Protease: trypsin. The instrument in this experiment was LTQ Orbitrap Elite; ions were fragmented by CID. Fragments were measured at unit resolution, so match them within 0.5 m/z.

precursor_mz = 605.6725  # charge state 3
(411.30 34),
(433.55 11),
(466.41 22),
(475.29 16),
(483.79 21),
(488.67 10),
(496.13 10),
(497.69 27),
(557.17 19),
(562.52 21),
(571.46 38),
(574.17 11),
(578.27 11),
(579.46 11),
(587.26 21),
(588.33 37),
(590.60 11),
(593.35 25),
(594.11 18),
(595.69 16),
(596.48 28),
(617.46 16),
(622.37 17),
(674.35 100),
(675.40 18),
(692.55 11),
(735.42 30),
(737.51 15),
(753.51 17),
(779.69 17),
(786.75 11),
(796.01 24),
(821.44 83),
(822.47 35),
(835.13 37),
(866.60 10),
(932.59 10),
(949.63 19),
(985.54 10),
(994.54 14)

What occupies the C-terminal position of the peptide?
Lysine (K)

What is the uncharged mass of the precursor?
Neutral mass = 3 × (m/z − 1.00728) = 1813.996 Da.

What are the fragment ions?
y(6): 617.46
y(7) +G: 674.35
y(8) +F: 821.44
y(8)++: 411.30
y(9) +Q: 949.63
y(9)++: 475.29
y(11)++ +IL: 588.33
y(15)++: 779.69
b(7): 753.51
b(8) +L: 866.60
b(9) +Q: 994.54
b(9)++: 497.69
b(10)++ +F: 571.46
b(13)++ +GGQ: 692.55
b(16)++ +TAI: 835.13
b(6)-H2O: 622.37
b(7)-H2O: 735.42
y(9)-H2O++ or b(4)-H2O: 466.41
y(7) isotope: 675.40
y(8) isotope: 822.47

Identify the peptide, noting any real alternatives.
EKPEGVILQFGGQTAIK
Reliability: 99%
Other candidates: none found

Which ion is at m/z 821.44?
m/z 821.44 is y(8): the last 8 residues (FGGQTAIK), charge 1+.

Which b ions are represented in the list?
b7, b8, b9, b10, b13 and b16.